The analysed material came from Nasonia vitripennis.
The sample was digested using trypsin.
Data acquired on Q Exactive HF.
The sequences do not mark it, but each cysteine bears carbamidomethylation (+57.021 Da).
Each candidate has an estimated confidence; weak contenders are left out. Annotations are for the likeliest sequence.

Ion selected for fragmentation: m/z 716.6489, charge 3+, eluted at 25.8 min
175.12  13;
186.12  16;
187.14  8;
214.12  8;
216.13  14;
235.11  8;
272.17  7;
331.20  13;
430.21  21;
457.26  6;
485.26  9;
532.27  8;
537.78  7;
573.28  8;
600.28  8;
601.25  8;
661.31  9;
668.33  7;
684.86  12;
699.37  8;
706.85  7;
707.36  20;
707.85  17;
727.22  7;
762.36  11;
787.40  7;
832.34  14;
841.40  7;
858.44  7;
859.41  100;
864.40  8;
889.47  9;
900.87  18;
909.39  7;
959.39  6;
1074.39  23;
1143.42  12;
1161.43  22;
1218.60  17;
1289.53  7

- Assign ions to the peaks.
  331.20 is y3 +PSK; 532.27 is y5 +SN; 661.31 is y6 +E; 762.36 is y7 +T; 859.41 is y8 +P; 430.21 is y8 2+; 537.78 is y10 2+ +SK; 832.34 is y15 2+; 900.87 is y16 2+ +H; 235.11 is b2 +FS; 485.26 is b4 +LH; 600.28 is b5 +D; 959.39 is b8 +DED; 1074.39 is b9 +D; 1161.43 is b10 +S; 1289.53 is b11 +K; 909.39 is b16 2+; 216.13 is y2-H2O; 214.12 is y4-H2O 2+; 841.40 is y8-H2O; 1143.42 is b10-H2O; 457.26 is a4

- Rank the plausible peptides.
  * FSLHDDEDDSKPTESNPSK | near certain

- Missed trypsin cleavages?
  Missed cleavages: none.

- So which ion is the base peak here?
  For m/z 859.41, the assignment is y8: the last 8 residues (PTESNPSK), charge 1+.

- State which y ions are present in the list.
  y3, y5, y6, y7, y8, y10, y15 and y16.

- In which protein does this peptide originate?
  Eukaryotic translation initiation factor 2A (A0A7M6UUZ8), residues 457 to 475.